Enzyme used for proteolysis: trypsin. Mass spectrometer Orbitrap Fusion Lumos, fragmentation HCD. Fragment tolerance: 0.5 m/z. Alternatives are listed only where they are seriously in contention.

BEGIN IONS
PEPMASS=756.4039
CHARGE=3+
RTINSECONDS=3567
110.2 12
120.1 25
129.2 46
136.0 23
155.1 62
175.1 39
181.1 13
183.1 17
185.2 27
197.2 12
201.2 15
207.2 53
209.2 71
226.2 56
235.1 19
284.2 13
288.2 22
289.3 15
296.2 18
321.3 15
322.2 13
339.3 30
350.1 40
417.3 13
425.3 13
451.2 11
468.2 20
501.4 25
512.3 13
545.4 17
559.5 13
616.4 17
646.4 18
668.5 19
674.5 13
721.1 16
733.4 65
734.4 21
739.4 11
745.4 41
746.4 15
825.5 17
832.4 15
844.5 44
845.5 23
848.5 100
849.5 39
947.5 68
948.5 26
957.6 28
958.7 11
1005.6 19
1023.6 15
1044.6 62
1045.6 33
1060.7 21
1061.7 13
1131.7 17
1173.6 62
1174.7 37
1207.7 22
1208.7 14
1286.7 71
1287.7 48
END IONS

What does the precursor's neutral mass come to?
(m/z − 1.00728) × 3 = 2266.190 Da.

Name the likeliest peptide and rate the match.
SFDIAKYPTLALVDSTQELR (99%)

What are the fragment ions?
175.1 → y1
288.2 → y2
417.3 → y3
209.2 → y3^2
545.4 → y4
646.4 → y5
733.4 → y6
848.5 → y7
947.5 → y8
1060.7 → y9
1131.7 → y10
235.1 → b2
350.1 → b3
825.5 → b7
1023.6 → b9
512.3 → b9^2
1207.7 → b11
1005.6 → b9-H2O
207.2 → a2
120.1 → imm(F)
136.0 → imm(Y)
734.4 → y6+i
849.5 → y7+i
948.5 → y8+i
1061.7 → y9+i
1208.7 → b11+i

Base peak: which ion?
The ion observed at m/z 848.5 is y7. It represents the last 7 residues (DSTQELR), charge 1+.

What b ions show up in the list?
b2, b3, b7, b9 and b11.

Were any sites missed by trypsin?
Total missed: 1 (after K6).